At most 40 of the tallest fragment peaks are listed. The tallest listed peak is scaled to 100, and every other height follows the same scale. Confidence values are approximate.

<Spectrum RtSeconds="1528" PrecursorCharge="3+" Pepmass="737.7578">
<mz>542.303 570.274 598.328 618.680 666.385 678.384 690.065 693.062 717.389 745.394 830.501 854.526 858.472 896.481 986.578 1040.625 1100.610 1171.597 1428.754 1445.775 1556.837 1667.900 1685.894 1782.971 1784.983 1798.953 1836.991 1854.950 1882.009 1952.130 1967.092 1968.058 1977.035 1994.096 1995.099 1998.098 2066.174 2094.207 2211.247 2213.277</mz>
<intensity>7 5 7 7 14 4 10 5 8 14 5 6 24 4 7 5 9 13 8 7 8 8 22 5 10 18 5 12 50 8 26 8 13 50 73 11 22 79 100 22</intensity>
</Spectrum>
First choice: (ac)-AGRISAFLKNAWAKEPVLVV (almost certain)
Molecular formula: C104H167N27O26 | Theoretical neutral mass: 2210.2576 Da | Error: -2.7 ppm | Intensity explained: 67% | Bonds covered: 14 of 19 | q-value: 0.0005 | Precursor neutral mass: 2210.252 Da | Order not shown by the fragments: A1-A6
Matched peaks:
854.53 → y8
1040.63 → y9 +W
598.33 → b6
745.39 → b7 +F
858.47 → b8 +L
986.58 → b9 +K
1100.61 → b10 +N
1428.75 → b13 +AWA
1556.84 → b14 +K
1685.89 → b15 +E
1782.97 → b16 +P
1882.01 → b17 +V
1995.10 → b18 +L
2094.21 → b19 +V
542.30 → b10-17^2+
1667.90 → b15-18
1967.09 → a18
2066.17 → a19
2211.25 → p

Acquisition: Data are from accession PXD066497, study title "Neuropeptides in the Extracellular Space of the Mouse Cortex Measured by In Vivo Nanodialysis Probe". Organism(s): Mus musculus. Data were acquired on peptides that had not been treated with a protease. Acquisition instrument: timsTOF Pro.